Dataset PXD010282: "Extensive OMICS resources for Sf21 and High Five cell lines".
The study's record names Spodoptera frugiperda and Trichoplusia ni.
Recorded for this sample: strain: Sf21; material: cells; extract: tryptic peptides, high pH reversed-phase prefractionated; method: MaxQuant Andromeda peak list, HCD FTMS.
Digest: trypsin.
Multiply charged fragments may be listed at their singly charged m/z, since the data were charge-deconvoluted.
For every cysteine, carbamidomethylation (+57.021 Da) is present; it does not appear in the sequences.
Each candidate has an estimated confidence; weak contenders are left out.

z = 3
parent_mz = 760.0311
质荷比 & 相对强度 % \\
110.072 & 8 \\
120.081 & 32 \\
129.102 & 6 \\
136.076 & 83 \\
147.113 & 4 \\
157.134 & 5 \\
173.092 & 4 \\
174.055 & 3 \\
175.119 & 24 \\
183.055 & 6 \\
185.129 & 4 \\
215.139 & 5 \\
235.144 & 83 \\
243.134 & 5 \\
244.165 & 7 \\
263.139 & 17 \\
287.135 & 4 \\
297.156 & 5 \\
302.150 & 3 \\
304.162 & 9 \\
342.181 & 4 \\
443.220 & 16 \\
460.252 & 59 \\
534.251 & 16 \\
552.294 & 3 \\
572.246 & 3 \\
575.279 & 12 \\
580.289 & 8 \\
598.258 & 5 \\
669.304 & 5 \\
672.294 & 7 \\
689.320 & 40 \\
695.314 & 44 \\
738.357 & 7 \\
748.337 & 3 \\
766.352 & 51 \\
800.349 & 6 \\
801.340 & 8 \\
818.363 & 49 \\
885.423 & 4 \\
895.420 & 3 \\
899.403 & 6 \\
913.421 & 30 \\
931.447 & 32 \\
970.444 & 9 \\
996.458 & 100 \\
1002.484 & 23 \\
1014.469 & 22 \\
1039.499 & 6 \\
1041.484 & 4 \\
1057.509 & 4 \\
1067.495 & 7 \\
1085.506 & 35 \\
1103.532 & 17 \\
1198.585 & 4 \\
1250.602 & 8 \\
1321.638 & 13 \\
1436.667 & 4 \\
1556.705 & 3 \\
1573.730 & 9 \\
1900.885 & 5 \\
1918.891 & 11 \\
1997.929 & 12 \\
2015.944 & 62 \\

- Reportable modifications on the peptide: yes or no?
  Nope.

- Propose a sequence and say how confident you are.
  YVPPFTHDAFTALENDGVER (99%)

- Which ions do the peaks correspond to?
  * 175.12 = y1
* 304.16 = y2
* 460.25 = y4
* 575.28 = y5
* 689.32 = y6
* 818.36 = y7
* 931.45 = y8
* 1002.48 = y9
* 1103.53 = y10
* 1250.60 = y11
* 1321.64 = y12
* 1436.67 = y13
* 1573.73 = y14
* 1918.89 = y17
* 2015.94 = y18
* 263.14 = b2
* 287.14 = y2-NH3
* 443.22 = y4-NH3
* 672.29 = y6-NH3
* 800.35 = y7-H2O
* 801.34 = y7-NH3
* 1556.71 = y14-NH3
* 1900.89 = y17-H2O
* 1997.93 = y18-H2O
* 342.18 = b3-H2O
* 235.14 = a2
* 157.13 = int(AL-CO)
* 173.09 = int(TA)
* 185.13 = int(AL)
* 215.14 = int(LE-CO)
* 243.13 = int(LE)
* 580.29 = int(PPFTH)
* 598.26 = int(PFTHD)
* 669.30 = int(PFTHDA)
* 695.31 = int(PPFTHD)
* 110.07 = H immonium
* 120.08 = F immonium
* 136.08 = Y immonium

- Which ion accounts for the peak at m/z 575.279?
  m/z 575.279 corresponds to y5, i.e. the last 5 residues (DGVER), charge 1+.

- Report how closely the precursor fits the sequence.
  The computed m/z is 760.0307; the error is therefore +0.6 ppm.

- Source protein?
  Ferrochelatase (LOC118281195, A0A9R0E206, Spodoptera frugiperda), residues 129 to 148 (other genes whose proteins hold it: 1).